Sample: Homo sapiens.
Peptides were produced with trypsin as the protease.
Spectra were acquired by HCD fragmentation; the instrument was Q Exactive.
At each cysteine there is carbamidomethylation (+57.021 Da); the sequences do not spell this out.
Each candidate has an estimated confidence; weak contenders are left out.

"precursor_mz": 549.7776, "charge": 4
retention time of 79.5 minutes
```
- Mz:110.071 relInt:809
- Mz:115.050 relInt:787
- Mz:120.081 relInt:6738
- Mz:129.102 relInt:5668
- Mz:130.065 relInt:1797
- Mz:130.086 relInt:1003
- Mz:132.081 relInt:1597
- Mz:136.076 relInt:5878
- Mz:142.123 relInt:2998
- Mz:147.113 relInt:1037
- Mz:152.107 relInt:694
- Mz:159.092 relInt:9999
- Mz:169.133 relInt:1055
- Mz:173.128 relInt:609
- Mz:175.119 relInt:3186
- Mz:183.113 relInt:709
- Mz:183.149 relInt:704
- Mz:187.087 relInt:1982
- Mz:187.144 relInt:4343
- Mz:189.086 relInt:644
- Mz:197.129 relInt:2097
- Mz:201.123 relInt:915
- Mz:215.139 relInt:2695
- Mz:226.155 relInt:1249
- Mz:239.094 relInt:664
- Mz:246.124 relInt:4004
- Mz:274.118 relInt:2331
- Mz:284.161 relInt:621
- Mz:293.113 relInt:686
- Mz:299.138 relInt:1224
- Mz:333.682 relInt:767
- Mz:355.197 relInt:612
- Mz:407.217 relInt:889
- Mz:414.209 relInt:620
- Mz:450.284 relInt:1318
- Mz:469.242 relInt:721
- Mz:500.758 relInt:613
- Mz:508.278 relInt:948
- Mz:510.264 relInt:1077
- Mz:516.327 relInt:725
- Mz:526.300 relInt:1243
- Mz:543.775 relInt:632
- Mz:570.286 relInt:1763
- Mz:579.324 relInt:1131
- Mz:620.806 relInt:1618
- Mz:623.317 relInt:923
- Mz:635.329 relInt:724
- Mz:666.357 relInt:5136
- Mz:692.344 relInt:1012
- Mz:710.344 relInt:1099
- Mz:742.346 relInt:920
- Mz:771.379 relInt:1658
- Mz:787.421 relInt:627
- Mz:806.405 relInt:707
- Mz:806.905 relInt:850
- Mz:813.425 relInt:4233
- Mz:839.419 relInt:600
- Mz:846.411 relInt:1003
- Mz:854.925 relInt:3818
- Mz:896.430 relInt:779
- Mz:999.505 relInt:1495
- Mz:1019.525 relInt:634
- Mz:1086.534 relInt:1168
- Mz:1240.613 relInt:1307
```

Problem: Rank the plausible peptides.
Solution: ITSWPKENPGSWFSEFKR, near certain

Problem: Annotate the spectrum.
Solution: imm(F) 120.081; imm(W) 159.092; y1 175.119; a2 187.144; int TS 189.086; b2-18 197.129; b2 215.139; int PK 226.155; int SW-28 246.124; int SW 274.118; b3-18 284.161; y5(2+) 333.682; int PKE 355.197; y6(2+) 407.217; y10(3+) 414.209; y3 450.284; int PKEN 469.242; y8(2+) 543.775; y14(3+) 570.286; y4 579.324; y10(2+) 620.806; int PKENPG 623.317; y5 666.357; b12(2+) 692.344; y12(2+) 742.346; y13(2+) 806.405; y13(2+) M+1 806.905; y6 813.425; y14-17(2+) 846.411; y14(2+) 854.925; y7 999.505; y8 1086.534; y10 1240.613

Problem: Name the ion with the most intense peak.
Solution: That peak, m/z 159.092, is imm(W): the immonium ion of tryptophan.

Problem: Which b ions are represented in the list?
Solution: b2 and b12.